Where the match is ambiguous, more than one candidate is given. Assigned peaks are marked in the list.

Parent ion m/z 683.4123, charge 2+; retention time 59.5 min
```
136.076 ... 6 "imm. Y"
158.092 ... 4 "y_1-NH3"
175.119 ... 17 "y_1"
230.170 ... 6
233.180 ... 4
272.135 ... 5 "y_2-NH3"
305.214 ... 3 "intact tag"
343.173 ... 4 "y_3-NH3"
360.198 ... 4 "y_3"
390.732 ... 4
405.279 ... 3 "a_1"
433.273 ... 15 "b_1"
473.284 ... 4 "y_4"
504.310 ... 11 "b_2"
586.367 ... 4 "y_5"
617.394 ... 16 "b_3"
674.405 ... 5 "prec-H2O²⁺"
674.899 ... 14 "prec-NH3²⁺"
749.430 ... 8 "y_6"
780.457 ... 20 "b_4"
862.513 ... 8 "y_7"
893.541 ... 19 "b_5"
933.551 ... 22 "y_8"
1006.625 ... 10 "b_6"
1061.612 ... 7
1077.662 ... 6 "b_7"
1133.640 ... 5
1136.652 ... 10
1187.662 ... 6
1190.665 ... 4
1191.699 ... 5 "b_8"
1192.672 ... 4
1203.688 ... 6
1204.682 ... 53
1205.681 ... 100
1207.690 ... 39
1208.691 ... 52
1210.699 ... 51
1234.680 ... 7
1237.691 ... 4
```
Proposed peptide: (tmtpro)-QAIYLLANR
Probability: 99%
Other candidates: none
Monoisotopic mass: 1364.8101 Da
Error: -0.0 ppm
Cleavages seen: 8 of 8
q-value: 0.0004
Protein: Protein rogdi homolog (Rogdi, Q3TDK6)
Residues: 122-130
Protein's organism: Mus musculus

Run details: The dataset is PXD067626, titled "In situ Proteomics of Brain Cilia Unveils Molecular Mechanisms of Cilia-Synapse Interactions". Species of origin: Mus musculus. Sample details: extract: streptavidin-enriched biotinylated proteins; fraction: fraction 10. Protease for the digest: trypsin. The data were collected using HCD fragmentation.